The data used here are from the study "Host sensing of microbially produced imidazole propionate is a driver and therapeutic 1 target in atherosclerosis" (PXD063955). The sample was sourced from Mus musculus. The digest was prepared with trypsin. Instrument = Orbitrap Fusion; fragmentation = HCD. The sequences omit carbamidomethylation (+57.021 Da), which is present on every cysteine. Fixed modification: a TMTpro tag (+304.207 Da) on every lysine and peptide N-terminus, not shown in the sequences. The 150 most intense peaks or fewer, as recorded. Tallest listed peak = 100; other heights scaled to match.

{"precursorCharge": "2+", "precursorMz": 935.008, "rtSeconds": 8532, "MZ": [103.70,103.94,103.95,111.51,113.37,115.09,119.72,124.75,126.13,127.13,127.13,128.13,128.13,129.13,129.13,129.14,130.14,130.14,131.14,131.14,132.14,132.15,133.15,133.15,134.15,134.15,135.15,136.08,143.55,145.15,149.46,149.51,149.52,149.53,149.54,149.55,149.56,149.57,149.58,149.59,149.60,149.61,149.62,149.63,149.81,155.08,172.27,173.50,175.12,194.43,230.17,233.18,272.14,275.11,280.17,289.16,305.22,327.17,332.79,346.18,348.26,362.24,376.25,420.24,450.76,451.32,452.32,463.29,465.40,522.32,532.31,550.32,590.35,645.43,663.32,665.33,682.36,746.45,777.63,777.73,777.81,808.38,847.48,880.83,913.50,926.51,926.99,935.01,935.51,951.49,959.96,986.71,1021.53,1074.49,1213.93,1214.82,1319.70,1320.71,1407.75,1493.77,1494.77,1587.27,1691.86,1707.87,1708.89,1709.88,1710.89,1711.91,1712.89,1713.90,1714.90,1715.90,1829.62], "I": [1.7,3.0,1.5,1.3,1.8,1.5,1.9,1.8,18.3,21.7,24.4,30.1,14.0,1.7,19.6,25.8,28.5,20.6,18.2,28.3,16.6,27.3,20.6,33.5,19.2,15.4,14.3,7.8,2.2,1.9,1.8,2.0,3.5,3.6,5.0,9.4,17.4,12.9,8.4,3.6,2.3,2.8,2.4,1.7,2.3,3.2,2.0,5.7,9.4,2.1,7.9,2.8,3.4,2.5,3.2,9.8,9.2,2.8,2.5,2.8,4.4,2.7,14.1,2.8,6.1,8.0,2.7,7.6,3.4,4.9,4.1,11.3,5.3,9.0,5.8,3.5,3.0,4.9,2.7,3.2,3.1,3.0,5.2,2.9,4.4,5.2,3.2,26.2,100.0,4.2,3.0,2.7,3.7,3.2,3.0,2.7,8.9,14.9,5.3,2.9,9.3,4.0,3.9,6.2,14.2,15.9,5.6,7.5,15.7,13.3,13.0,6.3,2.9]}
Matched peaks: 175.12 -> y1 +R; 289.16 -> y2 +N; 951.49 -> y8; 1319.70 -> y12; 1493.77 -> y14 +SS; 376.25 -> b1 +A; 463.29 -> b2 +S; 550.32 -> b3 +S; 746.45 -> b5 +PV; 847.48 -> b6 +T; 272.14 -> y2-NH3; 532.31 -> b3-H2O; 348.26 -> a1; 522.32 -> a3; 935.01 -> p^2; 305.22 -> tag ion; 126.13 -> tag reporter; 127.13 -> tag reporter; 127.13 -> tag reporter; 128.13 -> tag reporter; 128.13 -> tag reporter; 129.13 -> tag reporter; 129.13 -> tag reporter; 129.14 -> tag reporter; 130.14 -> tag reporter; 130.14 -> tag reporter; 131.14 -> tag reporter; 131.14 -> tag reporter; 132.14 -> tag reporter; 132.15 -> tag reporter; 133.15 -> tag reporter; 133.15 -> tag reporter; 134.15 -> tag reporter; 134.15 -> tag reporter; 135.15 -> tag reporter
Top hit: ASSPVTAATFITENR, probability 0.99
Modifications: only the fixed ones; Cleavages seen: 8 of 14; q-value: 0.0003; Protein: Anillin (Anln, Q8K298); Organism: Mus musculus; Order not shown by the fragments: P4-V5, A8-E13